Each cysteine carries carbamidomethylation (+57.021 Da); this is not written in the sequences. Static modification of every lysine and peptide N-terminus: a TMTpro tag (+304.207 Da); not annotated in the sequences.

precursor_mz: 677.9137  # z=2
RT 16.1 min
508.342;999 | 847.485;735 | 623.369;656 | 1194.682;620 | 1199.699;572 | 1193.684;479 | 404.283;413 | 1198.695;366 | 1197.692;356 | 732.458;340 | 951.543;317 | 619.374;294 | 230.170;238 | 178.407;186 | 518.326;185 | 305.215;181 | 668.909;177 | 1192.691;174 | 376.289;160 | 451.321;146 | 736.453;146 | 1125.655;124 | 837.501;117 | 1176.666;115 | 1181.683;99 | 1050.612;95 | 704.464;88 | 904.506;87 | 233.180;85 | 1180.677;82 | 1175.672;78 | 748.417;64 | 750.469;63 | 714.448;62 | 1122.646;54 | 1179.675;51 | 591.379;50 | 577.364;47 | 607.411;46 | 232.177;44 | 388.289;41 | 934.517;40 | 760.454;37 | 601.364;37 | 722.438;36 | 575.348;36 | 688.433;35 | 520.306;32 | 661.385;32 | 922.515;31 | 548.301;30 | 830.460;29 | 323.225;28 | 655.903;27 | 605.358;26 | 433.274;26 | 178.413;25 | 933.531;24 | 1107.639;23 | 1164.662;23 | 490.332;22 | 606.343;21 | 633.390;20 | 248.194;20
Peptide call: SIQVDGK (confidence 60%)
Fragment annotation:
305.215: tag ion
451.321: y1
490.332: y2-H2O
508.342: y2
605.358: y3-H2O
606.343: y3-NH3
623.369: y3
633.390: b3
668.909: prec-H2O(2+)
704.464: a4
714.448: b4-H2O
722.438: y4
732.458: b4
830.460: b5-NH3
847.485: b5
904.506: b6

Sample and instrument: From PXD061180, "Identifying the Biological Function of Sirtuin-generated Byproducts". The sample is from Homo sapiens. Experimental condition: strain: HCT116; material: cell lysate; extract: soluble fraction after 48-58 °C heat gradient; multiplexed treatments: water control, O-acetyl-ADP-ribose, ADP-ribose, nicotinamide, NAD, AMP (1 mM each). The peptides result from digestion with trypsin. Acquisition details: instrument Orbitrap Fusion Lumos, fragmentation HCD.